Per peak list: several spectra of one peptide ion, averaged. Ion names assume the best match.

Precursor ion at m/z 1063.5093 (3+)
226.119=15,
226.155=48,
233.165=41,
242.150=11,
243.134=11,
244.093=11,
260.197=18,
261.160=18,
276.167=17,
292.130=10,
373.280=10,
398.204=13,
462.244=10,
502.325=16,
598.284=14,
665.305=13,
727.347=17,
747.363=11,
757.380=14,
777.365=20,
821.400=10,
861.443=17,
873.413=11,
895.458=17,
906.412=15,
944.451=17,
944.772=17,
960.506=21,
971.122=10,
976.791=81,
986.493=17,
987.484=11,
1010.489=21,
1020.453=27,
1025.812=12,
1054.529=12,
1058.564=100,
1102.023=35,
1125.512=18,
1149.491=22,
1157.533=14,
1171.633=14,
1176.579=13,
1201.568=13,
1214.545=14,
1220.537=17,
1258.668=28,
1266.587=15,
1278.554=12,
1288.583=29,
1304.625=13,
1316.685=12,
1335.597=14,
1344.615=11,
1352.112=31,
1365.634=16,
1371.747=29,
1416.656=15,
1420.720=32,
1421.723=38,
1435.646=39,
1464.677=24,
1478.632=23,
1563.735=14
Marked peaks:
260.197	y2
373.280	y3
502.325	y4
895.458	y7
1010.489	y8
1125.512	y9
1288.583	y10
1435.646	y11
1563.735	y12
1102.023	y18^2
1201.568	y20^2
1352.112	y23^2
944.451	y24^3
1464.677	y25^2
976.791	y25^3
1025.812	y26^3
261.160	b2
986.493	b9
1157.533	y19-NH3^2
1335.597	b23-NH3^2
233.165	a2
398.204	internal PKGD
598.284	internal PKGDEA
944.772	y24^3 M+1
987.484	b9 M+1
Candidate sequences:
  IFPKGDEAQPNEEGLKFYDDMFDELLK, probability 99%
Modified residues: none
Calculated monoisotopic mass: 3187.5060 Da
Intensity explained: 42%
Protein: 6-phospho-beta-glucosidase BglA (bglA, Q46829)
Location: 97-123
Order taken from the database: G5-E7, A8-Q9, P10-L15, M21-D23, L26-K27

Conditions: The sample is from Escherichia coli. Fragmented using HCD.